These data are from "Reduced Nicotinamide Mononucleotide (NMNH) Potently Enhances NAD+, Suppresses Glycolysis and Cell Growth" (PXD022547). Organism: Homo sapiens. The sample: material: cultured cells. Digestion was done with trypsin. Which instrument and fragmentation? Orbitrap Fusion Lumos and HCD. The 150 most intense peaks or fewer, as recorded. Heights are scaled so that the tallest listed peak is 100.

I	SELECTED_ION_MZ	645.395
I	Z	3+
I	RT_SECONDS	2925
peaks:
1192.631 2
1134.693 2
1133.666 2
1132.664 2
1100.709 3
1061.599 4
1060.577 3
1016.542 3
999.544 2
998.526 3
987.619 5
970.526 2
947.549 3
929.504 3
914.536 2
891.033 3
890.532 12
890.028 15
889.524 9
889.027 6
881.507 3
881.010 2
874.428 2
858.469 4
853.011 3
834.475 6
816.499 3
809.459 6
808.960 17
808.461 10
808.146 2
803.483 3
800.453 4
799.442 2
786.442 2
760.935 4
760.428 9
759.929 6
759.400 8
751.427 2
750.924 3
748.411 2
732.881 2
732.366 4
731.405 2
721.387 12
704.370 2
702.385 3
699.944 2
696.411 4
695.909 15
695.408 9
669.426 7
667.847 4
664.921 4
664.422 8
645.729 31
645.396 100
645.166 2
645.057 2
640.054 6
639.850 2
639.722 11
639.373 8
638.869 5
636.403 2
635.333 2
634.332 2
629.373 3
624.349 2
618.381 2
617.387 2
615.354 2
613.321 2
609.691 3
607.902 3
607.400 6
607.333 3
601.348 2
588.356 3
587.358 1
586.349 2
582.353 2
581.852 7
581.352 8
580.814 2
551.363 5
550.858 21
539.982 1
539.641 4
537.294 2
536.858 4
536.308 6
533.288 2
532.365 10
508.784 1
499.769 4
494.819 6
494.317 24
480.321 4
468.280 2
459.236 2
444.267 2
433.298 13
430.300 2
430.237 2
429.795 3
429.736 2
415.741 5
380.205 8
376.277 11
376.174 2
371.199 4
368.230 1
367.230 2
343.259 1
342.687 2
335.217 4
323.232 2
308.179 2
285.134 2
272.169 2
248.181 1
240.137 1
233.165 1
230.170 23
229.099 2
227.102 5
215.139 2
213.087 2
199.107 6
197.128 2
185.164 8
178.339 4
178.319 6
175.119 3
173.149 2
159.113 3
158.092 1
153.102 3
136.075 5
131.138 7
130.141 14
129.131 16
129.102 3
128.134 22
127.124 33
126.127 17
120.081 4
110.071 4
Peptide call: [TMT6plex]-VK[TMT6plex]TAELLNAC[Carbamidomethyl]K[TMT6plex] 99%
Modifications: a TMT 6/10/11-plex tag on the N-terminus, a TMT 6/10/11-plex tag on K2, carbamidomethylation on C10 and a TMT 6/10/11-plex tag on K11
Formula: C77[13C]12H155N18[15N]3O23S
Monoisotopic mass: 1933.1639 Da
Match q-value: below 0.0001
From protein: Aspartate--tRNA ligase, mitochondrial (DARS2, Q6PI48)
Measured neutral mass: 1933.163 Da
What each peak is: 126.127 is reporter, 127.124 is reporter, 128.134 is reporter, 129.131 is reporter, 130.141 is reporter, 131.138 is reporter, 230.170 is cleaved tag, 376.277 is y1, 429.795 is b4(2+), 430.300 is b4(2+) 13C, 494.317 is b5(2+), 494.819 is b5(2+) 13C, 536.308 is y2, 550.858 is b6(2+), 551.363 is b6(2+) 13C, 607.400 is b7(2+), 607.902 is b7(2+) 13C, 639.722 is p-17(3+), 640.054 is p-17(3+) 13C, 645.396 is p(3+), 645.729 is p(3+) 13C, 664.422 is b8(2+), 664.921 is b8(2+) 13C, 699.944 is b9(2+), 721.387 is y4, 834.475 is y5, 947.549 is y6, 987.619 is b5, 1100.709 is b6